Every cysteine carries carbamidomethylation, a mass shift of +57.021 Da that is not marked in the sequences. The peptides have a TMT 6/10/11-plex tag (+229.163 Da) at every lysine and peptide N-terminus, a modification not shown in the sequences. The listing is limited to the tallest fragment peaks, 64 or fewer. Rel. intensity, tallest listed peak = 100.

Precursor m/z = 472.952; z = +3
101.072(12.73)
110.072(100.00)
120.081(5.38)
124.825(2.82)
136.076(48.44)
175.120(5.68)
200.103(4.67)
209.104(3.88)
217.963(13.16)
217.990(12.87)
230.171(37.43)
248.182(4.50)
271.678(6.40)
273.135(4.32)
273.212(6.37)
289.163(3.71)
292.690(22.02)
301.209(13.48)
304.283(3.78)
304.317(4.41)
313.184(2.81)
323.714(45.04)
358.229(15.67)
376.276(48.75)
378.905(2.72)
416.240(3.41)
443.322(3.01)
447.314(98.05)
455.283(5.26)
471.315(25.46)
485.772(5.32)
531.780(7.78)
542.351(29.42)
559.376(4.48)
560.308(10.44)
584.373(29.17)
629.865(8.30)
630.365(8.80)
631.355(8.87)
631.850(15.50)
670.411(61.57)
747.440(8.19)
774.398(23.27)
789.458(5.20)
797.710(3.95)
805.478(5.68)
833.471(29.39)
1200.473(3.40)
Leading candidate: QLAQYHAK
Match probability: 0.99
Mods: only the fixed ones
Molecular formula: C59[13C]8H107N15[15N]2O16
Calculated monoisotopic mass: 1415.8291 Da
Intensity explained: 71%
Cleavages seen: 7 of 7
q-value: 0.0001
From protein: 26S proteasome non-ATPase regulatory subunit 2 (Psmd2, Q4FZT9)
Precursor neutral mass: 1415.834 Da
Peaks accounted for:
ion	m/z
imm(Q)	101.07
imm(H)	110.07
imm(Y)	136.08
int AQ	200.10
int HA	209.10
whole tag	230.17
y3^2+	292.69
b1	358.23
y1	376.28
a2	443.32
y2	447.31
b2	471.32
b6^2+	485.77
b3	542.35
y3	584.37
b4	670.41
y4	747.44
a5	805.48
b5	833.47

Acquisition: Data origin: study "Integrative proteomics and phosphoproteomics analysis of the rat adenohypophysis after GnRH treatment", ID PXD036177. Sample species: Rattus norvegicus. Recorded for this sample: material: adenohypophysis; multiplexed conditions: negative control and GnRH (gonadorelin) treated. Protease: trypsin. Instrument and fragmentation method: Q Exactive HF, HCD.